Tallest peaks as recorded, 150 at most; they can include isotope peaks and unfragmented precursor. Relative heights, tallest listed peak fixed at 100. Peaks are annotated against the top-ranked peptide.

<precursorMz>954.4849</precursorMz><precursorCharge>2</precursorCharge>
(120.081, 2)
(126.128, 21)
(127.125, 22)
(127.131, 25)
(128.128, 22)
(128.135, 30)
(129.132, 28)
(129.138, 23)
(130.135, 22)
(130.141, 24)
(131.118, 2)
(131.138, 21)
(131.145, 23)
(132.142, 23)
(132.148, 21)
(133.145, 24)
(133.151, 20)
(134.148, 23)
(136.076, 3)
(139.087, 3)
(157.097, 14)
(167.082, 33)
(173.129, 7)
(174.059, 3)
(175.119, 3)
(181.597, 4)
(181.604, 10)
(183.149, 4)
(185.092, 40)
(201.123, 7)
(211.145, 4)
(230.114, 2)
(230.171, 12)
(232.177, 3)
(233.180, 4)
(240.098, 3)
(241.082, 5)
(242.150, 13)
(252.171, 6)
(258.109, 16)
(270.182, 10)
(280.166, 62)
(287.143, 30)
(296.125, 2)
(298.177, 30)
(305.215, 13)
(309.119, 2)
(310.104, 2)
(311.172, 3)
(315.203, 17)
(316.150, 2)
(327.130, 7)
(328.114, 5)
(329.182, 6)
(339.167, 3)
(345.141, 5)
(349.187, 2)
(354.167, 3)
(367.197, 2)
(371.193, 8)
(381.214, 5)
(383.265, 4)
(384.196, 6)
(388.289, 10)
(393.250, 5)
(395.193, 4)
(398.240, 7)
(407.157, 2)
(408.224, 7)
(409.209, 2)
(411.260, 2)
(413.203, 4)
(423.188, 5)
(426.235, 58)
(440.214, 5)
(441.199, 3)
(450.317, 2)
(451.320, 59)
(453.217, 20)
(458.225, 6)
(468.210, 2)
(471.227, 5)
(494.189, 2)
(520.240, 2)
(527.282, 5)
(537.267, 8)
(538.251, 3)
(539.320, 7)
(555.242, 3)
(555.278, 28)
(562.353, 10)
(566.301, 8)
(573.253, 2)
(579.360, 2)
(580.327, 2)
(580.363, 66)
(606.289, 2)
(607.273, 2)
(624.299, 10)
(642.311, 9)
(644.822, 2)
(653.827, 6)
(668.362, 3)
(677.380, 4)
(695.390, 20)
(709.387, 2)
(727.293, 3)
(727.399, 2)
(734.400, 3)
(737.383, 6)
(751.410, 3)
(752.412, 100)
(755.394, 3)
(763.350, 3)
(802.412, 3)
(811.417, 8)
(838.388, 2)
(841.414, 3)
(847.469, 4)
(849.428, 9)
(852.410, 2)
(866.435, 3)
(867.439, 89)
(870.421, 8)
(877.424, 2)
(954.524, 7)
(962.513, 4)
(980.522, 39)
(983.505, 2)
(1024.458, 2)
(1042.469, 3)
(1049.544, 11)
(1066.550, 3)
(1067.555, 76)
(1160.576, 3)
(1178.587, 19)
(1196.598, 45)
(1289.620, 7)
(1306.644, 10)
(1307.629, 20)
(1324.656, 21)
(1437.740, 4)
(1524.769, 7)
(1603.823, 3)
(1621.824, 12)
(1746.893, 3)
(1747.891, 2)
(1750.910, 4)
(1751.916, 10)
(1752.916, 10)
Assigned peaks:
451.320  y1 +K[+304.2071]
580.363  y2 +E
695.390  y3 +D
752.412  y4 +G
867.439  y5 +D
980.522  y6 +L
1067.555  y7 +S
1196.598  y8 +E
1324.656  y9 +Q
1437.740  y10 +L
1524.769  y11 +S
1621.824  y12 +P
811.417  y12 2+
174.059  b1 +[+42.0106]-M
287.143  b2 +L
384.196  b3 +P
471.227  b4 +S
841.414  b7 +LQE
562.353  y2-H2O
677.380  y3-H2O
734.400  y4-H2O
849.428  y5-H2O
962.513  y6-H2O
1049.544  y7-H2O
1178.587  y8-H2O
1306.644  y9-H2O
1307.629  y9-NH3
653.827  y9-H2O 2+
1603.823  y12-H2O
802.412  y12-H2O 2+
453.217  b4-H2O
566.301  b5-H2O
157.097  int PS-CO
167.082  int PS-H2O
173.129  int SL-CO
183.149  int LP-CO
185.092  int PS
201.123  int SL
211.145  int LP
230.114  int QE-CO
240.098  int QE-H2O
242.150  int LQ
258.109  int QE
280.166  int LPS-H2O
298.177  int LPS
311.172  int SLQ-H2O
316.150  int SLD
327.130  int QES-H2O
329.182  int SLQ
345.141  int QES
371.193  int LQE
411.260  int LPSL
426.235  int PSLQ
458.225  int SLQE
555.278  int PSLQE
642.311  int PSLQES
305.215  intact tag
126.128  tag reporter
127.125  tag reporter
127.131  tag reporter
128.128  tag reporter
128.135  tag reporter
129.132  tag reporter
129.138  tag reporter
130.135  tag reporter
130.141  tag reporter
131.138  tag reporter
131.145  tag reporter
132.142  tag reporter
132.148  tag reporter
133.145  tag reporter
133.151  tag reporter
134.148  tag reporter
Candidate: [+42.0106]-MLPSLQESLDGDEK[+304.2071] [99%]
Elemental formula: C75[13C]7H135N17[15N]2O30S
Explained intensity: 82%
Bond coverage: 13 of 13
Precursor neutral mass: 1906.955 Da
Stretches of unproven order: none

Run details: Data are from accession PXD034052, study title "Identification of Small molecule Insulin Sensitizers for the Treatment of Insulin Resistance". The origin of the sample is Mus musculus. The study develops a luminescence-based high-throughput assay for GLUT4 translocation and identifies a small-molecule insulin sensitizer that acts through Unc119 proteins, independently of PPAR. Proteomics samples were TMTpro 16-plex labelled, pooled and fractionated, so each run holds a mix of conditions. The sample: multiplex: pooled TMTpro-16plex channels of mixed experimental conditions. The protease used was trypsin. Fragmentation by HCD; spectra measured on Orbitrap Eclipse.